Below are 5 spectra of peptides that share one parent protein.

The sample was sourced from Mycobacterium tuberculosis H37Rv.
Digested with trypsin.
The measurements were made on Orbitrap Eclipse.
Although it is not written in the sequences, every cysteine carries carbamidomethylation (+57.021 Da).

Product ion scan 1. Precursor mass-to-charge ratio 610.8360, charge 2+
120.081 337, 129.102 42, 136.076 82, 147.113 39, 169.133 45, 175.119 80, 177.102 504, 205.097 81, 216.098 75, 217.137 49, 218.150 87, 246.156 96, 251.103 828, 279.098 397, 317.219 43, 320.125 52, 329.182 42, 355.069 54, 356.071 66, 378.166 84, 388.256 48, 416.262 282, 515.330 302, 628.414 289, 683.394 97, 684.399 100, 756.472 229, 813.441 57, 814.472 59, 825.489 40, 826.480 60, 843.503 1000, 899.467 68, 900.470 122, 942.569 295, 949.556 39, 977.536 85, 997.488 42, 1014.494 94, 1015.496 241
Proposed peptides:
#1 DYVSQLVGIAR: 99%
Labelled peaks:
- y1, 175.119
- y2, 246.156
- y4, 416.262
- y5, 515.330
- y6, 628.414
- y7, 756.472
- y8, 843.503
- y9, 942.569
- b2, 279.098
- b3, 378.166
- y8-H2O, 825.489
- y8-NH3, 826.480
- a2, 251.103
- int SQ, 216.098
- int SQL, 329.182
- immonium Y, 136.076

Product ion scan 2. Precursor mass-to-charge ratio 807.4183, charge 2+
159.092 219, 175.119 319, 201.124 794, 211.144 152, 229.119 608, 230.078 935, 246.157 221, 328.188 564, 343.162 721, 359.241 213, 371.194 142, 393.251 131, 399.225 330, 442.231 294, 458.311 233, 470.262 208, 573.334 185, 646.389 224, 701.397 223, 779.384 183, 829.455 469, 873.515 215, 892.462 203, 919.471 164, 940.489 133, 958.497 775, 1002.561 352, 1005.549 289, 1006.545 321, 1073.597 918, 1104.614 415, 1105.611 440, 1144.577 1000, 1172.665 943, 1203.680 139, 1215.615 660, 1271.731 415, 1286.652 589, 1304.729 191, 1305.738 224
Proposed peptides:
#1 DLVAAWEQQDVLAR: 99%
Labelled peaks:
- y1, 175.119
- y2, 246.157
- y3, 359.241
- y4, 458.311
- y5, 573.334
- y6, 701.397
- y7, 829.455
- y8, 958.497
- y9, 1144.577
- y10, 1215.615
- y11, 1286.652
- b2, 229.119
- b3, 328.188
- b4, 399.225
- b5, 470.262
- y8-H2O, 940.489
- a2, 201.124
- immonium W, 159.092
Probably mixed in: DNIVVAENLSIASLR/2 at m/z 807.45, with b2 230.078, b3 343.162, b4 442.231, y6 646.389, y8 873.515, y9 1002.561, y10 1073.597, y11 1172.665, y12 1271.731

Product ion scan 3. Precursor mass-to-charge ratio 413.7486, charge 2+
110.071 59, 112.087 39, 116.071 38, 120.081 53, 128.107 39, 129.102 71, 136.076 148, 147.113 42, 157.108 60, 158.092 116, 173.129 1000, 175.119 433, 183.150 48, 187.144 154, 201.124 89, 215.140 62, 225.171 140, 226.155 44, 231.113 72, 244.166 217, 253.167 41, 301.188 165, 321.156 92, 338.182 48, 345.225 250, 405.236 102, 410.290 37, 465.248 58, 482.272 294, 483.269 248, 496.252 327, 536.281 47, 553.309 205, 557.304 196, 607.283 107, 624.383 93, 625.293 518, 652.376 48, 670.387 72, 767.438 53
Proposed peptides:
#1 RLPDAVR: 99%
Labelled peaks:
- y1, 175.119
- y3, 345.225
- y5, 557.304
- y6, 670.387
- b4, 482.272
- b5, 553.309
- b6, 652.376
- y1-H2O, 157.108
- y1-NH3, 158.092
- b2-NH3, 253.167
- b4-NH3, 465.248
- b5-NH3, 536.281
- a6, 624.383
- parent-NH3++, 405.236
- immonium R-NH3, 112.087

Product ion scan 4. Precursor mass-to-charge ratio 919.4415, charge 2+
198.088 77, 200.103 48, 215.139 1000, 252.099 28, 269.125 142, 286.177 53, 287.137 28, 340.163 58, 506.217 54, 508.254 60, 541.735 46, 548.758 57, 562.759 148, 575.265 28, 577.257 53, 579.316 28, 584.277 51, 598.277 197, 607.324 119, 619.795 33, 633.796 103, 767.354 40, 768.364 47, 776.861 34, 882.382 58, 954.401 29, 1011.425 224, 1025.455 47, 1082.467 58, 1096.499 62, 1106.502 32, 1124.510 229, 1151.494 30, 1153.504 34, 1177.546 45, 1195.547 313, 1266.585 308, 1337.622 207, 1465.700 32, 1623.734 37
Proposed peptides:
#1 GLAEHVCDELAAAQSAPV: 99%
Labelled peaks:
- y2, 215.139
- y3, 286.177
- b5, 508.254
- b6, 607.324
- b7, 767.354
- b8, 882.382
- b9, 1011.425
- b9++, 506.217
- b10, 1124.510
- b10++, 562.759
- b11, 1195.547
- b11++, 598.277
- b12, 1266.585
- b12++, 633.796
- b13, 1337.622
- b15++, 776.861
- b10-H2O, 1106.502
- b11-H2O, 1177.546
- int AQ, 200.103
- int AQS-H2O, 269.125
- int AQS, 287.137

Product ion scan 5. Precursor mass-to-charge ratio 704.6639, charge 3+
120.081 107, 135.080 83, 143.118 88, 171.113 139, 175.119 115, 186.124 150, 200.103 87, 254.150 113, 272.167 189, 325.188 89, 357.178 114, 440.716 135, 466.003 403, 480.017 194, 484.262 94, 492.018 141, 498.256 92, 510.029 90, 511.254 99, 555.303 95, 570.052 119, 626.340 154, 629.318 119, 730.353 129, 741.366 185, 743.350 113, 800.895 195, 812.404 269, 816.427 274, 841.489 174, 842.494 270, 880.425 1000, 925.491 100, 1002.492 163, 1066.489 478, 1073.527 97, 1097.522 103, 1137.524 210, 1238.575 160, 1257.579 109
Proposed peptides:
#1 AAGADIQVECGDIADAATAHR: 99%
Labelled peaks:
- y1, 175.119
- y4, 484.262
- y5, 555.303
- y6, 626.340
- y7, 741.366
- y8, 812.404
- y9, 925.491
- y11, 1097.522
- y12, 1257.579
- y14++, 743.350
- b3, 200.103
- int DIQ, 357.178
Probably mixed in: VATAGEPNFM[Oxidation]DLK/2 at m/z 704.84, with b2 171.113, y7 880.425, y9 1066.489, y10 1137.524, y11 1238.575

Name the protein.
Mycolipanoate synthase (msl3, A0A089QRB9).